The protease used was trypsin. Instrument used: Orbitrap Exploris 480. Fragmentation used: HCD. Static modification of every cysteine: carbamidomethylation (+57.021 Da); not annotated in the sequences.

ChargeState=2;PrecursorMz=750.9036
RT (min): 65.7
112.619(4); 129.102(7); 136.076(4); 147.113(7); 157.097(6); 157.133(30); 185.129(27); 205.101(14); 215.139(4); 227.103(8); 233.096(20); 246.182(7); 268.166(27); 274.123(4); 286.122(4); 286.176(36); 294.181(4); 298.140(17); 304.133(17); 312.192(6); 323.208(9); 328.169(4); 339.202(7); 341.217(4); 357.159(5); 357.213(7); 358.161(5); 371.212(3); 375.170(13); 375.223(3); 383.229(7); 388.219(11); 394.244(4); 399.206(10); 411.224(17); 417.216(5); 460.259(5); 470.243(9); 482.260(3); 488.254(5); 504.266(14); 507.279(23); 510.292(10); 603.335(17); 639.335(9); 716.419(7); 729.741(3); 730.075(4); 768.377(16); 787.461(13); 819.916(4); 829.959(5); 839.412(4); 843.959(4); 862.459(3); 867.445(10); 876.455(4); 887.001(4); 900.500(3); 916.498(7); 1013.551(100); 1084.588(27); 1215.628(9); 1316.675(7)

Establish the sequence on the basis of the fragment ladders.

A neutral mass of 1499.793 Da follows from the precursor at m/z 750.9036 with charge 2+.

y-ion ladder, read starting at the C-terminus, from H2O plus a proton (19.018):
y1 147.113: +128.095 = K
y2 246.182: +99.069 = V
y3 375.223: +129.041 = E
y4 504.266: +129.043 = E
y5 603.335: +99.069 = V
y6 716.419: +113.084 = L/I
y7 787.461: +71.042 = A
y8 916.498: +129.037 = E
y9 1013.551: +97.053 = P
y10 1084.588: +71.037 = A
y11 1215.628: +131.040 = M
y12 1316.675: +101.047 = T
Difference between MH+ and the last y ion: 184.12 = a gap that could be A + L/I

b ions, from the N-terminus, starting at a proton (1.007):
b2 185.129: +184.122 = a gap that could be A + L/I
b3 286.176: +101.047 = T
b4 417.216: +131.040 = M
b5 488.254: +71.038 = A

Reading, N- to C-terminus: <gap 184.122>TMAPEALVEEVK (unresolved stretches are given as masses). Leu and Ile weigh the same, so both are written L.

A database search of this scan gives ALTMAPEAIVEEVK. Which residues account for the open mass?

184.122: AL, 184.121 by calculation
Calculated mass 1499.791 Da; observed 1499.793 Da.

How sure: high, 99%
Identified fragments:
147.113,y1
246.182,y2
375.223,y3
504.266,y4
603.335,y5
716.419,y6
787.461,y7
916.498,y8
1013.551,y9
507.279,y9++
1084.588,y10
1215.628,y11
1316.675,y12
185.129,b2
286.176,b3
417.216,b4
488.254,b5
129.102,y1-H2O
357.213,y3-H2O
268.166,b3-H2O
399.206,b4-H2O
470.243,b5-H2O
157.133,a2
460.259,a5
205.101,internal-TM-CO
215.139,internal-LT
227.103,internal-PE
233.096,internal-TM
286.122,internal-TMA-H2O
298.140,internal-APE
304.133,internal-TMA
358.161,internal-VEE
411.224,internal-PEAI
510.292,internal-PEAIV
639.335,internal-PEAIVE